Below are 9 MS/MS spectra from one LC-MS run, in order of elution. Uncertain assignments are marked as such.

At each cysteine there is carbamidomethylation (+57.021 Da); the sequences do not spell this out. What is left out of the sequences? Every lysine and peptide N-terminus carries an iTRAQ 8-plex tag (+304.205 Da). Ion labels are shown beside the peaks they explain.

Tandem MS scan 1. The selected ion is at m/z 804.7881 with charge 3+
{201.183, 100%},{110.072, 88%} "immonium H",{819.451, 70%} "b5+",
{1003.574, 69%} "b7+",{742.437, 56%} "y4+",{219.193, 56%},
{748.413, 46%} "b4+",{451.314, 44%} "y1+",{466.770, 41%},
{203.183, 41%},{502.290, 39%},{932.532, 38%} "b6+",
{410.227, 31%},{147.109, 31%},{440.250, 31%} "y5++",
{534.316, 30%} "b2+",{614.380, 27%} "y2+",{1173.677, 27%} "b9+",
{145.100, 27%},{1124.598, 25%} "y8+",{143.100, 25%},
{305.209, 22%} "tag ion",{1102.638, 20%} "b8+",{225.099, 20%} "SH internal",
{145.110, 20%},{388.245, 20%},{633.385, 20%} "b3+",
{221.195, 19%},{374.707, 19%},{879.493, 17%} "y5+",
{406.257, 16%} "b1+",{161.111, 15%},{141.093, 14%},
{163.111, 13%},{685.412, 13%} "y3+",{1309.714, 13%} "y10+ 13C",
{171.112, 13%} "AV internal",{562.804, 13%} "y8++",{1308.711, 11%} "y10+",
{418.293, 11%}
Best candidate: TQVDALAVAIGTSHGAYK with an M+2 precursor - very strong, 99%
Calculated mass: 2409.3477 Da
Observed mass: 2411.342 Da (M+2 peak)

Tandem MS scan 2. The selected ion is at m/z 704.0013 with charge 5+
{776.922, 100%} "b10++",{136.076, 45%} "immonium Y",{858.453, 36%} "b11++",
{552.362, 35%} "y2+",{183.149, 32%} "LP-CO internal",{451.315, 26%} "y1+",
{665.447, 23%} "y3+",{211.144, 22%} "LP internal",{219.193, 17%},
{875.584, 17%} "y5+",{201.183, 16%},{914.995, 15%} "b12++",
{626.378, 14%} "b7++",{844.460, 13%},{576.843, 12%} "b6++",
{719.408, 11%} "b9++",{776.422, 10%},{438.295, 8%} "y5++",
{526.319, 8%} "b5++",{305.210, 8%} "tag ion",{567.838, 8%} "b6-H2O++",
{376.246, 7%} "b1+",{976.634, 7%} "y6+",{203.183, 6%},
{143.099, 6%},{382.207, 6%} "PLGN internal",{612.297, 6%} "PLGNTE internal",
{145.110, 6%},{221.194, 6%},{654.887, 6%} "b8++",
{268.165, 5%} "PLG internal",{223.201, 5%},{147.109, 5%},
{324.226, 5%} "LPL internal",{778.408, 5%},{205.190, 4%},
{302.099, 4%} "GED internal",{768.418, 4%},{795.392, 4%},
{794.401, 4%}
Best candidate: AKGGETVGEDYLPLGNTEVTPIITK with an M+1 precursor - strong, 95%; else AKGGETVGEDYLPLGN(deam)TEVTPIITK - very weak, 5%
Calculated mass: 3513.9698 Da
Observed mass: 3514.970 Da (M+1 peak)

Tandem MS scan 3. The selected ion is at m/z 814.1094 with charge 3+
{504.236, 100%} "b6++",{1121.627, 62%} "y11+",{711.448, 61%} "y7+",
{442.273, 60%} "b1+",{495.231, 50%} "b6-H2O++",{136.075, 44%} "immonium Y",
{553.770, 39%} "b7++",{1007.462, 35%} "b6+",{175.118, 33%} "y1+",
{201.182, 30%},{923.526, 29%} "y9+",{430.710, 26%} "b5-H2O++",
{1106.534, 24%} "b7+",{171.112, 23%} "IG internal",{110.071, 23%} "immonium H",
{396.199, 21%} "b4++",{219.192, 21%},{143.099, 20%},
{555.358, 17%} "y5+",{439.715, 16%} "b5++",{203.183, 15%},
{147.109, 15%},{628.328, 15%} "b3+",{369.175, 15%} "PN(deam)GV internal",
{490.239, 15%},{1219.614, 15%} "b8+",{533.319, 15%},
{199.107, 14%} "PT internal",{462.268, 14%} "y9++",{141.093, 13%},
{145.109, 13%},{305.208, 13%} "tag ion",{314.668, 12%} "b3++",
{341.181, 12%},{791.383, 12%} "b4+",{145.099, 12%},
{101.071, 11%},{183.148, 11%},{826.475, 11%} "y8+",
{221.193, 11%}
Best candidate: HGEYSEVLVPTPN(deam)GVIPIGR with an M+1 precursor - strong, 90%
Calculated mass: 2438.3112 Da
Observed mass: 2439.306 Da (M+1 peak)

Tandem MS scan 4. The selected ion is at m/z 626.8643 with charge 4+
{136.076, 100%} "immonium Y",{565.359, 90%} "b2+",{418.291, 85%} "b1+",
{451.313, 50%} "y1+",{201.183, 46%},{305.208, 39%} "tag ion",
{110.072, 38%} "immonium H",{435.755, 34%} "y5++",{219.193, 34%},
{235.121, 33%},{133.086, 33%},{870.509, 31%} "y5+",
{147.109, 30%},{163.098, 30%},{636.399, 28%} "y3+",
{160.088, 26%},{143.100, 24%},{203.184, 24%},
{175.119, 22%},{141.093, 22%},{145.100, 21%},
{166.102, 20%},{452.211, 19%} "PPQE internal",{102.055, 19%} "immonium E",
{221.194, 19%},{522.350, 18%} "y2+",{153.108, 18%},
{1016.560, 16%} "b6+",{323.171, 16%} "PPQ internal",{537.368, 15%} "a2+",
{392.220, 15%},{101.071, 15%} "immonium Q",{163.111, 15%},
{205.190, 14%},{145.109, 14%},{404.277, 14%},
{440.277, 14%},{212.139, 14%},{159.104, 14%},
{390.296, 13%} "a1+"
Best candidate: IFPPQEYALGVIPHNAK with an M+2 precursor - strong, 90%
Calculated mass: 2501.4256 Da
Observed mass: 2503.428 Da (M+2 peak)

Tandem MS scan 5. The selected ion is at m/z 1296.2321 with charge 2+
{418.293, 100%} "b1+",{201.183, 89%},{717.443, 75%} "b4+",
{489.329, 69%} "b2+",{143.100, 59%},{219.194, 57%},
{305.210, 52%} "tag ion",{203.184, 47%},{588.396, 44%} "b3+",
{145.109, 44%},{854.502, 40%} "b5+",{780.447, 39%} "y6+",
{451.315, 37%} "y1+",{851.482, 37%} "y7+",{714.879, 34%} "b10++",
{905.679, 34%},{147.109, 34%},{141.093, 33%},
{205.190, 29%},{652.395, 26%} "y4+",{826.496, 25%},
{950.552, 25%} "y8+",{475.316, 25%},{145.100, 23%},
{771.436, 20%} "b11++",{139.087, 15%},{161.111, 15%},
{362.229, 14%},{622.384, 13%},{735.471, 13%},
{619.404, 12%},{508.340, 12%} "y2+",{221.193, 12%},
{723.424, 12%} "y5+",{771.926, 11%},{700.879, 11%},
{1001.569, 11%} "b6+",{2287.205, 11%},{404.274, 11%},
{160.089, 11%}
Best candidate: LAVEHFCGPLLVVAGAGSGK with an M+1 precursor - very strong, 99%
Calculated mass: 2589.4562 Da
Observed mass: 2590.450 Da (M+1 peak)

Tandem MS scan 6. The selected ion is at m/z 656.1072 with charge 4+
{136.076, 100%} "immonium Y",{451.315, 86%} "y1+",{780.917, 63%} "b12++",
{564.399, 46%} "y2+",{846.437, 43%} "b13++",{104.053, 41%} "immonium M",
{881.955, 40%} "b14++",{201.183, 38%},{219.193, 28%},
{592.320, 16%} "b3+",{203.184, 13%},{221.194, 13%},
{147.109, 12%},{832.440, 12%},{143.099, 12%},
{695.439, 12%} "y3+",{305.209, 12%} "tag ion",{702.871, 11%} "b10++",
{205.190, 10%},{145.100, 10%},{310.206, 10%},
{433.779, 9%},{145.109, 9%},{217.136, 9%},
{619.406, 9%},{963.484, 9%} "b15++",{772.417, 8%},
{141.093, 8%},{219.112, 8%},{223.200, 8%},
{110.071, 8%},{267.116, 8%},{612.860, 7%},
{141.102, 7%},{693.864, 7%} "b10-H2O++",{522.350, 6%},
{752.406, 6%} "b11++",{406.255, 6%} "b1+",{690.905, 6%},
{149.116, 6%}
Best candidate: TGEPFDRPVTVGMAYMLK with an M+1 precursor - very strong, 99%
Calculated mass: 2619.4014 Da
Observed mass: 2620.400 Da (M+1 peak)

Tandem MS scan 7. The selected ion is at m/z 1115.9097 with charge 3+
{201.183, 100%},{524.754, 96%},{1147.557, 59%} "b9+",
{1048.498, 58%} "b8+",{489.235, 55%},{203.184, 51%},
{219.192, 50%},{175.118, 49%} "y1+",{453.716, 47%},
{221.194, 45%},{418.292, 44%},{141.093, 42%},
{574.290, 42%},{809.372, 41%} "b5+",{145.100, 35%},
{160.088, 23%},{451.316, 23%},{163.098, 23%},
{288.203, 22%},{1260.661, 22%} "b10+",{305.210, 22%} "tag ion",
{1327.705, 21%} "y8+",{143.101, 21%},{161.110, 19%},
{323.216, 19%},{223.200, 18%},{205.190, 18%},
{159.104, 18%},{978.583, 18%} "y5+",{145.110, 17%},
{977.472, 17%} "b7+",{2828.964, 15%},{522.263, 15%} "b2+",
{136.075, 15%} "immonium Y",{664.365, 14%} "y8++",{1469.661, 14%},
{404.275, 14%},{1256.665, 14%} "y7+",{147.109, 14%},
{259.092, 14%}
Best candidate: GCETGPAAVITASQQLEAYDEELKR with an M+1 precursor - moderate, 80%; else GCETGPAAVITASQ(deam)QLEAYDEELKR - very weak, 5%; else GCETGPAAVITASQQ(deam)LEAYDEELKR - very weak, 5%
Observed mass: 3344.707 Da (M+1 peak)

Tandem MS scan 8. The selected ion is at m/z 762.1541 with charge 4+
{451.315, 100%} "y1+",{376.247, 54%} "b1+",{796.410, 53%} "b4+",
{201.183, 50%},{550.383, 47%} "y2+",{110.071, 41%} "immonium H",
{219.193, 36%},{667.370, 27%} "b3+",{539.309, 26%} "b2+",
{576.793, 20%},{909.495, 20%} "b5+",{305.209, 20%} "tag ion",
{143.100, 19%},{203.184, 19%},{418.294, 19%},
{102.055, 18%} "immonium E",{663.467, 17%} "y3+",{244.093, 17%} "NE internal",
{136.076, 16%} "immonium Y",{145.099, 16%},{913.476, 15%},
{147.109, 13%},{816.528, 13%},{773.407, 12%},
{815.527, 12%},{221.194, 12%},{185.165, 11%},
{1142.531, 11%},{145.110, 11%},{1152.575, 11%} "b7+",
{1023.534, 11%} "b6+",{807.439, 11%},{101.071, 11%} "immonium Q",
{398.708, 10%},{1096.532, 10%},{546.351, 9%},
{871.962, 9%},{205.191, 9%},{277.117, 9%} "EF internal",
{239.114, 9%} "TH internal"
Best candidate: AYQEINEFEAQLTHSGCVLVK with an M+1 precursor - very strong, 98%
Calculated mass: 3043.5898 Da
Observed mass: 3044.587 Da (M+1 peak)

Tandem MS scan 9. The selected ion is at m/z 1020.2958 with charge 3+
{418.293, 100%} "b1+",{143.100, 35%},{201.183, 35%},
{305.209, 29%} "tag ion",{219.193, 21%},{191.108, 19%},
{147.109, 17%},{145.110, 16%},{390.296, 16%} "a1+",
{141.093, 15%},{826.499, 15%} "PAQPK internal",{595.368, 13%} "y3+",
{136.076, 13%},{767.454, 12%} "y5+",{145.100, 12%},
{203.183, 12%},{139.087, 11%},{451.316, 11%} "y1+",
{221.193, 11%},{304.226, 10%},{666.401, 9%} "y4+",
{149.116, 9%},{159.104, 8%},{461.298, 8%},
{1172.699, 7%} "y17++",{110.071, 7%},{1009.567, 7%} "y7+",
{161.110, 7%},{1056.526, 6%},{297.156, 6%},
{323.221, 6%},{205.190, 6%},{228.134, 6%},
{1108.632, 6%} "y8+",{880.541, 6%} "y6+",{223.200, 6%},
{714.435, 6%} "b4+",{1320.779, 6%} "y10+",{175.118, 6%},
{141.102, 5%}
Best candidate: IPAQPKPGLINVLVEITAGSK with an M+1 precursor - strong, 90%; else IPAQPKPGLIN(deam)VLVEITAGSK - very weak, 5%
Calculated mass: 3056.8730 Da
Observed mass: 3057.866 Da (M+1 peak)

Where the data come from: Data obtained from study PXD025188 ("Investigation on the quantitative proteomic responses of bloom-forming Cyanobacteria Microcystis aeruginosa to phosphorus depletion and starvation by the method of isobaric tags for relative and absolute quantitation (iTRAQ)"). The sample analysed here came from Microcystis aeruginosa. Sample details: strain: FACHB-905; material: cells; medium: BG-11 with varied phosphorus; time: 7 days; mixed conditions: phosphorus 5.4 mg/L (2 replicates), 0.054 mg/L (3 replicates), 0 mg/L (3 replicates); fraction: SCX fraction 10. The protease used was trypsin. MS/MS on Q Exactive HF, fragmentation by HCD.